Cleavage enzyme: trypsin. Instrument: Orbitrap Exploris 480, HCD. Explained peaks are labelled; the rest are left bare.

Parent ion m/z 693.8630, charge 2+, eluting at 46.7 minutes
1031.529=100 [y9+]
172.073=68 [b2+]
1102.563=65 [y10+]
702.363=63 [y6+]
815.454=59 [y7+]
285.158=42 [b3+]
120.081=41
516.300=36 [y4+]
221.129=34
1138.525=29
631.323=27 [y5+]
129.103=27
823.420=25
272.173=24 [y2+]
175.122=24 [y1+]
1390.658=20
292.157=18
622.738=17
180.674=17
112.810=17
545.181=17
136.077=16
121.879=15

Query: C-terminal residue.
Arginine, symbol R.

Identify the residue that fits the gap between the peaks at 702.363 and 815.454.
Measured gap 113.091 versus residue mass 113.084: a match to leucine or isoleucine (L/I).

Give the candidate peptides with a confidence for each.
GNLASEIADMLPR (99%)

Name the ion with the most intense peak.
m/z 1031.529 is labelled y9+, which refers to the last 9 residues (SEIADMLPR), charge 1+.

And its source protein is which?
Bifunctional NAD(P)H-hydrate repair enzyme (nnrD, A0A4P6HJD6, Solidesulfovibrio carbinolicus), residues 498 to 510.